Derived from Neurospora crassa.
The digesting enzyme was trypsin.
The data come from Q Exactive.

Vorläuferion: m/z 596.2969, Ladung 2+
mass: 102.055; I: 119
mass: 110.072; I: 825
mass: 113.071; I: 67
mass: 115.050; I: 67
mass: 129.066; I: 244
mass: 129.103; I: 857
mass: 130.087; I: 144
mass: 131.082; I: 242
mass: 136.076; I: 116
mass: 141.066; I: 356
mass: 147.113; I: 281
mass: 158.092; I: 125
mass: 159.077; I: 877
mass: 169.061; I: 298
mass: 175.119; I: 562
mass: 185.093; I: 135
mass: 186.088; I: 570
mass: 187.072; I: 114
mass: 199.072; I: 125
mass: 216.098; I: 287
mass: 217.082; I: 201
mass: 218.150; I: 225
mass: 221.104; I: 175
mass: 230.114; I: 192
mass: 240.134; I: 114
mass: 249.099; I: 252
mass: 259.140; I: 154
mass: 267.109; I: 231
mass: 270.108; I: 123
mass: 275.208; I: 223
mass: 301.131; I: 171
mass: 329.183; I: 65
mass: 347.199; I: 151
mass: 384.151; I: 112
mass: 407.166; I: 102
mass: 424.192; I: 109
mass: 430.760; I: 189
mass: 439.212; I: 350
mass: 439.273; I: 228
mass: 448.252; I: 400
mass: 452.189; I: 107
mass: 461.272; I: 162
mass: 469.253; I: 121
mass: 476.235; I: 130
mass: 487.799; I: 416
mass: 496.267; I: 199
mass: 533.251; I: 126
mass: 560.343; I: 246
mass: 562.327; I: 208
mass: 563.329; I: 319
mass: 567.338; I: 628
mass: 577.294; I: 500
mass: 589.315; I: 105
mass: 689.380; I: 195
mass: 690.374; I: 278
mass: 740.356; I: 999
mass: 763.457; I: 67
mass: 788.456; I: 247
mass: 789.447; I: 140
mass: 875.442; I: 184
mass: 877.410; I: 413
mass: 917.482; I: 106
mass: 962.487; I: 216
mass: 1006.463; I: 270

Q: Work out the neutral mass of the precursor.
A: (m/z − 1.00728) × 2 = 1190.579 Da.

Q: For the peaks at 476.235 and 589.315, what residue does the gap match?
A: The distance between the peaks is 113.080, which fits the residue mass of leucine or isoleucine (L/I), 113.084.

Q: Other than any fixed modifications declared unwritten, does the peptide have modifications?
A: No, nothing to report.

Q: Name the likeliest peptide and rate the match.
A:
1. TGASGQTLEEAK (prob. 0.99)

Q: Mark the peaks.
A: 102.055: imm. E | 129.103: y1-H2O+ | 130.087: y1-NH3+ | 131.082: a2+ | 141.066: b2-H2O+ | 147.113: y1+ | 159.077: b2+ | 216.098: GAS internal | 218.150: y2+ | 230.114: b3+ | 329.183: y3-H2O+ | 347.199: y3+ | 476.235: y4+ | 589.315: y5+ | 690.374: y6+ | 875.442: y8+ | 962.487: y9+

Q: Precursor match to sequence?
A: We calculate m/z 596.2962, so the error is +1.1 ppm.

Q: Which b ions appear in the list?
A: b2 and b3.

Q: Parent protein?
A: Kinesin heavy chain (kin, P48467), residues 245 to 256.

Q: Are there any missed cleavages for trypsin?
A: No missed sites.